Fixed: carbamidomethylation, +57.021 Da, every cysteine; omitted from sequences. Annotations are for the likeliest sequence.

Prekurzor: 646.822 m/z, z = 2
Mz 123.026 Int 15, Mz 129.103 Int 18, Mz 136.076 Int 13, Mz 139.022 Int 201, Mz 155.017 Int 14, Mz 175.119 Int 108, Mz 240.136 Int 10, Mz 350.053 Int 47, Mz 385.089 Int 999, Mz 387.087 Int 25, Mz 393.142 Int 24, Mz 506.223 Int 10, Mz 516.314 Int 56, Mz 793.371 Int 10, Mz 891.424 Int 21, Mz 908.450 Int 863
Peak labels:
ion	m/z
y1	175.119
b3-H2O	240.136
y7	793.371
Interpretation: VSALESESSDLR (60%)
Observed mass: 1291.629 Da

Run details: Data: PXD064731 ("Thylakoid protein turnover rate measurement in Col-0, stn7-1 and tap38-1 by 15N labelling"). Source species: Arabidopsis thaliana. Experimental condition: strain: Col-0; genotype: wild type; treatment: 15N metabolic labelling. Enzymatic digestion was performed using trypsin. Run on Orbitrap Exploris 240, fragmented with HCD.